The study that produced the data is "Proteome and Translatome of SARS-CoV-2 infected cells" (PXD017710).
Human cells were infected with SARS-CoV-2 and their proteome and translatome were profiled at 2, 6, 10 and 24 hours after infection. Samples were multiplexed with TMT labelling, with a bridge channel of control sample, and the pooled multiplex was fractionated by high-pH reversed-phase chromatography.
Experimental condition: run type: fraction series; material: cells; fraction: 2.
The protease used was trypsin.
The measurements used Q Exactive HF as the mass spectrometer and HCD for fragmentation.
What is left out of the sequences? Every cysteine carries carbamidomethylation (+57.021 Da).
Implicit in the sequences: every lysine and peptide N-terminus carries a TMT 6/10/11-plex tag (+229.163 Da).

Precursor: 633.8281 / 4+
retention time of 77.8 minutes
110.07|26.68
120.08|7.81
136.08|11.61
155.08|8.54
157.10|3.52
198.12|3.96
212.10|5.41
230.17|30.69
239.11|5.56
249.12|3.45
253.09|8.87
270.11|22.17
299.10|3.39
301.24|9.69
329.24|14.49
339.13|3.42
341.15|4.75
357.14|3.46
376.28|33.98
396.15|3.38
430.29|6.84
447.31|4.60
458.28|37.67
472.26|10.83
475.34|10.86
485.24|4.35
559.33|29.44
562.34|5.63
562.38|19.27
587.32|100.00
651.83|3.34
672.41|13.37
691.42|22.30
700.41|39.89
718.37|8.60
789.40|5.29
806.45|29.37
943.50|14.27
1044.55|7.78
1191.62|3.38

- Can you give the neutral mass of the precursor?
  Using (m/z − 1.00728) × 4, the mass is 2531.283 Da.

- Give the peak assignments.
  110.07 = imm H | 120.08 = imm F | 155.08 = internal PG | 157.10 = internal GV | 230.17 = whole tag | 239.11 = internal TH | 249.12 = internal FT | 253.09 = internal HD | 270.11 = internal PGD | 301.24 = a1 | 329.24 = b1 | 357.14 = internal PGDS | 376.28 = y1 | 430.29 = a2 | 458.28 = b2 | 472.26 = y6 2+ | 475.34 = y2 | 559.33 = a3 | 562.38 = y3 | 587.32 = b3 | 651.83 = y9-H2O 2+ | 672.41 = a4 | 691.42 = y4 | 700.41 = b4 | 806.45 = y5 | 943.50 = y6 | 1044.55 = y7 | 1191.62 = y8

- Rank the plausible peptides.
  VEELPGDSGVEFTHDESVK, probability 99%

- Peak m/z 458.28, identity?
  The peak at m/z 458.28 belongs to b2, i.e. the first 2 residues (VE), charge 1+.

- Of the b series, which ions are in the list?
  b1, b2, b3 and b4.